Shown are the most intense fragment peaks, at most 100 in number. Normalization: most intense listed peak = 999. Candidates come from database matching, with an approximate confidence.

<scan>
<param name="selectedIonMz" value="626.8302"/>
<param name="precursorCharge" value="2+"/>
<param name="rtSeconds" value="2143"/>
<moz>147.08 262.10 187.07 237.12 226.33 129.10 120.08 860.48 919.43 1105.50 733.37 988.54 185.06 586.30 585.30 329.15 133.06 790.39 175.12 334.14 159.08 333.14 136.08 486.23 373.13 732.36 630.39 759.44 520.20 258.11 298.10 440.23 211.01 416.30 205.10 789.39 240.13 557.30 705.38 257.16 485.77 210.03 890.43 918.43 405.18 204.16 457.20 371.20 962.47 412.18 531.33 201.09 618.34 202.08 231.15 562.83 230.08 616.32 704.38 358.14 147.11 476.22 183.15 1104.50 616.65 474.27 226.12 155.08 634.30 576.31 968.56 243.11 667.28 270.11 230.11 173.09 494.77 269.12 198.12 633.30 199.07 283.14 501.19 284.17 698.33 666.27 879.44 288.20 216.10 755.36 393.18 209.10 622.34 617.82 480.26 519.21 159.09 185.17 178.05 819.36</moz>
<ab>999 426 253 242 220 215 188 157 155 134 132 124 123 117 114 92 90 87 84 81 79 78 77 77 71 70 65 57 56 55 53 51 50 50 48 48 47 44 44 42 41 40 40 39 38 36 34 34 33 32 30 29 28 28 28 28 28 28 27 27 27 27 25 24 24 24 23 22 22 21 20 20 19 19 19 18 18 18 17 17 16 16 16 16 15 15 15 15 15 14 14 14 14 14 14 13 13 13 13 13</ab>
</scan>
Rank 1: TYQTEVDKLR [99%]
Chemical formula: C54H89N15O19
Share of listed intensity explained: 16%
Bonds covered: 9 of 9
Organism: Rattus norvegicus
Measured neutral mass: 1251.646 Da
Order not shown by the fragments: none
Ion assignments:
  175.12 y1
  288.20 y2
  416.30 y3
  531.33 y4
  630.39 y5
  759.44 y6
  860.48 y7
  988.54 y8
  494.77 y8²⁺
  576.31 y9²⁺
  393.18 b3
  485.77 y8-H2O²⁺
  476.22 b4-H2O
  237.12 a2
  617.82 prec-H2O²⁺
  136.08 Y immonium
Probable co-eluting peptide: KQNDVFGEADQ (2+), giving y1 147.08, b2 257.16, y2 262.10, y3 333.14, b3 371.20, y5 519.21, b5 585.30, y6 666.27, b6 732.36, b7 789.39, b8 918.43, b10 1104.50

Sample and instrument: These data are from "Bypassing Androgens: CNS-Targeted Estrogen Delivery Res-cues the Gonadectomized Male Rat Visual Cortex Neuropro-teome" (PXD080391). Species of origin: Rattus norvegicus. Sample details: strain: Brown Norway; material: visual cortex. Proteins were subjected to digestion with trypsin. The instrument was Orbitrap Exploris 480.